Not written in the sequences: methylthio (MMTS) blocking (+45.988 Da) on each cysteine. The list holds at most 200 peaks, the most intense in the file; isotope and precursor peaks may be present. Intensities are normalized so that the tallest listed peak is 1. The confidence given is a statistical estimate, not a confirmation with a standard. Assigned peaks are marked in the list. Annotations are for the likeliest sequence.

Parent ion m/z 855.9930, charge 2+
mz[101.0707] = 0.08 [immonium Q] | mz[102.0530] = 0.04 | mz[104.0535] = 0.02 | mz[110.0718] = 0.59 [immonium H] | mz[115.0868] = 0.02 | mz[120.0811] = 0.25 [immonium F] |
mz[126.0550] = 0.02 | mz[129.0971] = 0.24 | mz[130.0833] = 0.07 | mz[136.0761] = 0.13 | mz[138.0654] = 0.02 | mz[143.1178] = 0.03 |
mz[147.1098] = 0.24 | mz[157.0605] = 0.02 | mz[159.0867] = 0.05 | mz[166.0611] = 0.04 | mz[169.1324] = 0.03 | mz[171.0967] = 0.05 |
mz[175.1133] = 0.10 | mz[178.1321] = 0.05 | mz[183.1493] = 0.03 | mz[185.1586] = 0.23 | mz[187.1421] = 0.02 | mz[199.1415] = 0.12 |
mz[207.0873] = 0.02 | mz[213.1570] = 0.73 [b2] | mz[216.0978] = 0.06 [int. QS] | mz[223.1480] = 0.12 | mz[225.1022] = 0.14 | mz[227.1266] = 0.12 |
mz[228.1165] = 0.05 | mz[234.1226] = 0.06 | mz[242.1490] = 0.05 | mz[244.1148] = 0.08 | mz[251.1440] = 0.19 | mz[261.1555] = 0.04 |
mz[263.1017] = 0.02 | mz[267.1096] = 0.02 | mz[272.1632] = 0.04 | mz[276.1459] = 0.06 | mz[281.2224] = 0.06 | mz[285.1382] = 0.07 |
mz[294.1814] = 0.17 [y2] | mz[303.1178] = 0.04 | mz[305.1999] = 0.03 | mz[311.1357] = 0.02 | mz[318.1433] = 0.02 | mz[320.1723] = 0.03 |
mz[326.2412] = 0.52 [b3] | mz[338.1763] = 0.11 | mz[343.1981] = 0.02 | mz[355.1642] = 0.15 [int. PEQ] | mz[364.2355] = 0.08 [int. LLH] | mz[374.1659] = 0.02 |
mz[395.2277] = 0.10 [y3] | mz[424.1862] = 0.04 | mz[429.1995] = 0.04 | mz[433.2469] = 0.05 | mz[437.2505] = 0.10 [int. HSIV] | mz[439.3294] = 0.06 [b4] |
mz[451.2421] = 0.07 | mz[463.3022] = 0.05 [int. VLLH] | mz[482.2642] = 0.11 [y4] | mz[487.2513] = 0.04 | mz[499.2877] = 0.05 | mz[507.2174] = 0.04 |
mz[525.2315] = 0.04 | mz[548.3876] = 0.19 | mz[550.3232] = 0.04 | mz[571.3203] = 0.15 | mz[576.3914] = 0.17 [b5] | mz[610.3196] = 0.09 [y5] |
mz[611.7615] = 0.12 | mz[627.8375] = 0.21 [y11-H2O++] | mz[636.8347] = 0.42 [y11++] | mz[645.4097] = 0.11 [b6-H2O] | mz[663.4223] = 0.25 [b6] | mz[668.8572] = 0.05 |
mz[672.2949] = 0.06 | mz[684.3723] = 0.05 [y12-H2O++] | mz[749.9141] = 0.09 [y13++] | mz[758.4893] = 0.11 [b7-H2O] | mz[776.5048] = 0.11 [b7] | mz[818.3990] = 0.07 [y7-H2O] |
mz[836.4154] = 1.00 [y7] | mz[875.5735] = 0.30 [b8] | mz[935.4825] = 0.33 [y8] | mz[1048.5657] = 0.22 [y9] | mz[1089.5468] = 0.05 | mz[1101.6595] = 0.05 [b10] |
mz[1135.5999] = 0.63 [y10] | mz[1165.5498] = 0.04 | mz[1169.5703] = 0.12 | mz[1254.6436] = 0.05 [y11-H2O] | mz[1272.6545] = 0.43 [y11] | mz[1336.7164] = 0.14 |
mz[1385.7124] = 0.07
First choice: LVLLHSIVPEQSTFK
Confidence: secure, 99%
Molecular formula: C80H131N19O22
Monoisotopic mass: 1709.9716 Da
Error: -0.1 ppm
Backbone bonds with an ion: 11 of 14
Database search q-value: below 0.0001
Residues the ladder does not order: L1-V2, P9-E10, F14-K15

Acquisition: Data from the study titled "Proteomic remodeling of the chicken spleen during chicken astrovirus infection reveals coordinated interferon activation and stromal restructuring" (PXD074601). The sample derives from Gallus gallus. Recorded for this sample: strain: specific-pathogen-free White Leghorn; material: spleen; time: 4 days post-infection. enzyme=trypsin. Spectrometer: Q Exactive.